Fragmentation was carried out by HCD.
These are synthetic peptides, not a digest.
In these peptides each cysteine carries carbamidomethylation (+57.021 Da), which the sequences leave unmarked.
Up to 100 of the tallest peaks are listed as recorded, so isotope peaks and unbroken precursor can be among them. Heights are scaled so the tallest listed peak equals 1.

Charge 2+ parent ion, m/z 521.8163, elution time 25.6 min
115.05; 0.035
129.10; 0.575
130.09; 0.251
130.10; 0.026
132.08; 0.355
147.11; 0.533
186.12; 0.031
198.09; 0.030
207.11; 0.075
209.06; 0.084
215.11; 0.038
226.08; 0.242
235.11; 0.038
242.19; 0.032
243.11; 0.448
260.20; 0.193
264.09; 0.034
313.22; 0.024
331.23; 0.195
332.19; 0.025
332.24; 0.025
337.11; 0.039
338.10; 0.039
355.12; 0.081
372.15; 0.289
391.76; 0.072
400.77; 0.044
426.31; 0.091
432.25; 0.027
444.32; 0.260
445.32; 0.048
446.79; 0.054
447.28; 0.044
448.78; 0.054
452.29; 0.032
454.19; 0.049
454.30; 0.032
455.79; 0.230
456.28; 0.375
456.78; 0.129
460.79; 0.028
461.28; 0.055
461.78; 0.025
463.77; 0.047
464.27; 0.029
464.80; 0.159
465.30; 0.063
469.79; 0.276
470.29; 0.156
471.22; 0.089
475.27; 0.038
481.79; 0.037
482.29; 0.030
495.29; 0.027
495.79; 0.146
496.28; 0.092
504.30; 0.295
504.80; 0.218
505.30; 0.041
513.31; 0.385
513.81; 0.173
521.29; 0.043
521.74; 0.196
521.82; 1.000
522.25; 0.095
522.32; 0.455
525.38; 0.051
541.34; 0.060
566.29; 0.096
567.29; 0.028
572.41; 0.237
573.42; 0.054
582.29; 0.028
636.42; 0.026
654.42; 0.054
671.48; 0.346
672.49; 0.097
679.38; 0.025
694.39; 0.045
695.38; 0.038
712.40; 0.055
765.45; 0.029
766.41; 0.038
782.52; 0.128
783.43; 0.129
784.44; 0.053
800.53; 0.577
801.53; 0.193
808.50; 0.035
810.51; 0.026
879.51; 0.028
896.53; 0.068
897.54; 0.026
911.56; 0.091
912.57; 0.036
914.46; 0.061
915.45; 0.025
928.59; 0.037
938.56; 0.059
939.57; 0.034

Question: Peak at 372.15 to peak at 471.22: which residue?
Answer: The peaks are 99.07 apart, matching valine (V) with residue mass 99.07.

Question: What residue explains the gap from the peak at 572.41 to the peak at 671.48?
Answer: Gap of 99.07 observed, consistent with residue mass 99.07 for valine (V).

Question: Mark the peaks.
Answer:
| m/z | ion |
|---|---|
| 129.10 | y1-18 |
| 130.09 | y1-17 |
| 130.10 | y1-18 iso1 |
| 147.11 | y1 |
| 215.11 | a2 |
| 226.08 | b2-17 |
| 242.19 | y2-18 |
| 243.11 | b2 |
| 260.20 | y2 |
| 313.22 | y3-18 |
| 331.23 | y3 |
| 332.24 | y3 iso1 |
| 355.12 | b3-17 |
| 372.15 | b3 |
| 391.76 | y7-18^2 |
| 400.77 | y7^2 |
| 426.31 | y4-18 |
| 444.32 | y4 |
| 445.32 | y4 iso1 |
| 454.19 | b4-17 |
| 455.79 | y8-18^2 |
| 456.28 | y8-17^2 |
| 456.78 | y8-17^2 iso1 |
| 464.80 | y8^2 |
| 465.30 | y8^2 iso1 |
| 471.22 | b4 |
| 513.31 | prec-17^2 |
| 513.81 | prec-17^2 iso1 |
| 521.82 | prec^2 |
| 522.32 | prec^2 iso1 |
| 572.41 | y5 |
| 573.42 | y5 iso1 |
| 582.29 | b5-17 |
| 671.48 | y6 |
| 672.49 | y6 iso1 |
| 694.39 | b6-18 |
| 712.40 | b6 |
| 766.41 | b7-17 |
| 782.52 | y7-18 |
| 800.53 | y7 |
| 801.53 | y7 iso1 |
| 911.56 | y8-17 |
| 928.59 | y8 |

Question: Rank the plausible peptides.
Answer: {"NQEVKLALK": "very strong, 99%"}

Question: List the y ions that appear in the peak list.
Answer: y1, y2, y3, y4, y5, y6, y7 and y8.

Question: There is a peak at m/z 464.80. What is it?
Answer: Peak at m/z 464.80, assigned y8^2: the last 8 residues (QEVKLALK), charge 2+.

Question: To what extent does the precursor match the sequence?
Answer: Theoretical m/z = 521.8164, thus error = -0.2 ppm.

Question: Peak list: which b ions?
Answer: b2, b3, b4 and b6.